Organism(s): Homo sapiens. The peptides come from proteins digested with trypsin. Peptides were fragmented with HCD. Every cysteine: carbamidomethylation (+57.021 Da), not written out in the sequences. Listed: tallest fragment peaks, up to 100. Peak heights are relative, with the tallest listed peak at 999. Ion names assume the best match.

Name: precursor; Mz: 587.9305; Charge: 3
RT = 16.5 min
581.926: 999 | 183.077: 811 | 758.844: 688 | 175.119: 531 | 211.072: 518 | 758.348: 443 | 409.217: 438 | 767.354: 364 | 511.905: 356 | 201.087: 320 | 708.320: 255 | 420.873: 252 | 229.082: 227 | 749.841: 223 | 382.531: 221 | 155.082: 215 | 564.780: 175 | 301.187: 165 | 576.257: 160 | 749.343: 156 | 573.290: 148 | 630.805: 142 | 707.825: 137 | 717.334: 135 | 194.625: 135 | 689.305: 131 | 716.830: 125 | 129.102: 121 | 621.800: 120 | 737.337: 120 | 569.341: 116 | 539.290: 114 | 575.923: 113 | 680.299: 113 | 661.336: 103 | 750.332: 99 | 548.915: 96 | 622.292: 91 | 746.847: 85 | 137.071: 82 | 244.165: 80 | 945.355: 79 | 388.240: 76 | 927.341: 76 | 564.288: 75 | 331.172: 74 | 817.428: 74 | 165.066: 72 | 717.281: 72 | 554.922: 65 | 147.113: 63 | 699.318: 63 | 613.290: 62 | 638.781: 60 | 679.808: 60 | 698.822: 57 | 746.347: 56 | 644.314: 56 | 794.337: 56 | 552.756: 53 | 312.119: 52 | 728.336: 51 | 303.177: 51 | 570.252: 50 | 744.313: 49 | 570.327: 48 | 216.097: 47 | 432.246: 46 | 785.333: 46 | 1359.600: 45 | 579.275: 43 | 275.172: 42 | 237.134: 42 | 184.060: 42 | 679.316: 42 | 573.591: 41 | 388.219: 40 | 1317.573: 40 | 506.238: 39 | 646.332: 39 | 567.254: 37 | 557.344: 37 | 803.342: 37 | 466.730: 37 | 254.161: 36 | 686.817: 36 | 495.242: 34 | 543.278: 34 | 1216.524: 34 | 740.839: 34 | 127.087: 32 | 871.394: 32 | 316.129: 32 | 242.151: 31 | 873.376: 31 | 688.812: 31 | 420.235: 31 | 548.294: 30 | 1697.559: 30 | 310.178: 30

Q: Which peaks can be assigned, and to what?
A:
y1 175.12
y3(2+) 194.63
a2 201.09
b2-H2O 211.07
b2 229.08
b3-H2O 312.12
y6(2+) 331.17
y3 388.24
y8(2+) 409.22
y9(2+) 466.73
y15(3+) 511.91
y16(3+) 554.92
y11-H2O(2+) 564.29
y11-NH3(2+) 564.78
y11(2+) 573.29
precursor-H2O(3+) 581.93
y12-H2O(2+) 621.80
y12-NH3(2+) 622.29
y12(2+) 630.81
y6-NH3 644.31
y6 661.34
y13-H2O(2+) 679.32
y13-NH3(2+) 679.81
y14-H2O(2+) 707.83
y14-NH3(2+) 708.32
y14(2+) 716.83
y14(2+) 13C 717.33
y15-H2O(2+) 758.35
y15-NH3(2+) 758.84
y15(2+) 767.35
b16-H2O(2+) 785.33
b16(2+) 794.34
y8 817.43
b9-H2O 927.34
b9 945.36

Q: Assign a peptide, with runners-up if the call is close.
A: (+42.01)-GETGDDGRDGVGSEGRR (confidence 0.99)